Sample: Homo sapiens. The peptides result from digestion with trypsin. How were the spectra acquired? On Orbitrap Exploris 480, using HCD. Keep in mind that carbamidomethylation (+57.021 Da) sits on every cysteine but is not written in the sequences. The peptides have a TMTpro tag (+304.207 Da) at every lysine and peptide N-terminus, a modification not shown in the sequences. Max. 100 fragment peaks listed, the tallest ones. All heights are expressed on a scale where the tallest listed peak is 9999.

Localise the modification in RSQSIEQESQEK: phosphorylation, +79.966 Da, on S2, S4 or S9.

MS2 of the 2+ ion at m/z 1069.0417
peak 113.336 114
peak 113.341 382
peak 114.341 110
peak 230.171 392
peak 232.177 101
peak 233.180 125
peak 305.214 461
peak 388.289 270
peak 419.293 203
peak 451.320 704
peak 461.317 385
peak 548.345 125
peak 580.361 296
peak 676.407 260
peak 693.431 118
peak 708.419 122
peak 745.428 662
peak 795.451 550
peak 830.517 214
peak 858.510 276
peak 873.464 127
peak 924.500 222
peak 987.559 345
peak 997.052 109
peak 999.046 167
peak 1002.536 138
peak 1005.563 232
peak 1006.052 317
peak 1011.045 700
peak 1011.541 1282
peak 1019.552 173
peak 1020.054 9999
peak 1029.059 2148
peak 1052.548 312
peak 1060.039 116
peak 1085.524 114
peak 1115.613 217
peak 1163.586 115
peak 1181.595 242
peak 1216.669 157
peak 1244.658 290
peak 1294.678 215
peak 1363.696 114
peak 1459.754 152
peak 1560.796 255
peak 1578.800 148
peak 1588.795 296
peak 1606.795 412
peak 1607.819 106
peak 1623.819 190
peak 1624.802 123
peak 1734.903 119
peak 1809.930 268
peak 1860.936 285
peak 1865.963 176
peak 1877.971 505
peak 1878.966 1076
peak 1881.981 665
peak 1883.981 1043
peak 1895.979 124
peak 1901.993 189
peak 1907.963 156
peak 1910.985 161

RSQS(ph)IEQESQEK, modified at S4. On the basis of b2 at 548.345 and b3 at 676.407, the site that fits is S4, not S2. With the modification on S4 there is a fit to y4 at 795.451, y6 at 1052.548 and y7 at 1181.595; with it on S9 there is not.

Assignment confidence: high, 99%
Annotation:
m/z 305.214: whole tag
m/z 451.320: y1
m/z 461.317: b1
m/z 548.345: b2
m/z 580.361: y2
m/z 676.407: b3
m/z 708.419: y3
m/z 745.428: b4-H3PO4
m/z 795.451: y4
m/z 858.510: b5-H3PO4
m/z 924.500: y5
m/z 987.559: b6-H3PO4
m/z 1020.054: p-H3PO4^2+
m/z 1052.548: y6
m/z 1060.039: p-H2O^2+
m/z 1085.524: b6
m/z 1115.613: b7-H3PO4
m/z 1163.586: y7-H2O
m/z 1181.595: y7
m/z 1244.658: b8-H3PO4
m/z 1294.678: y8
m/z 1363.696: y9-H3PO4
m/z 1459.754: b10-H3PO4
m/z 1578.800: y11-H3PO4
m/z 1588.795: b11-H3PO4